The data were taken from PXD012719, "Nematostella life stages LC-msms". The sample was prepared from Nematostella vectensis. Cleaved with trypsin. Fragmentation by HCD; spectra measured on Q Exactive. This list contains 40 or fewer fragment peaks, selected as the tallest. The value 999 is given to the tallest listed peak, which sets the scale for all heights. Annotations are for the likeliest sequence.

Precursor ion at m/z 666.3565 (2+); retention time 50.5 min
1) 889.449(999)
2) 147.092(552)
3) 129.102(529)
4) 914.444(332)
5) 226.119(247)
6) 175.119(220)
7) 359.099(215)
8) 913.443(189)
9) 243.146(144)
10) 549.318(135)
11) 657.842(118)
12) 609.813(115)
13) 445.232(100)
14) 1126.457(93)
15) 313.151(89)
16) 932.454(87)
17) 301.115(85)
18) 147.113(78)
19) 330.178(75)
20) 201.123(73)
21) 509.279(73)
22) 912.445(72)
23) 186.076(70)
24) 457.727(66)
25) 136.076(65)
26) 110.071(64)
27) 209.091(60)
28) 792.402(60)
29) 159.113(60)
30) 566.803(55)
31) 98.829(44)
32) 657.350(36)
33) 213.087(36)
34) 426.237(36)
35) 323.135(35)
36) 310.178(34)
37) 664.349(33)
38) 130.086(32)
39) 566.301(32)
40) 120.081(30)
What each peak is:
m/z 889.449: y(7)
m/z 226.119: int PQ
m/z 175.119: y(1)
m/z 913.443: b(8)-NH3
m/z 243.146: int NK
m/z 549.318: y(4)
m/z 657.842: p-NH3++
m/z 609.813: y(10)++
m/z 445.232: y(7)++
m/z 330.178: int SNK
m/z 201.123: b(2)
m/z 509.279: y(8)++
m/z 912.445: b(8)-H2O
m/z 792.402: y(6)
m/z 657.350: p-H2O++
m/z 426.237: b(4)-NH3
m/z 664.349: y(5)
m/z 566.301: y(9)++
m/z 120.081: imm. F
Possible sequences:
  LSNKPQDFQVR | 99%
Calculated monoisotopic mass: 1330.6993 Da | Precursor error: -0.7 ppm | Explained intensity: 51% | Protein match: C2 domain-containing protein (NEMVEDRAFT_v1g50268, A7SHC0) | Location: 10-20 | Taxon: Nematostella vectensis | Observed mass: 1330.698 Da | Stretches of unproven order: F8-V10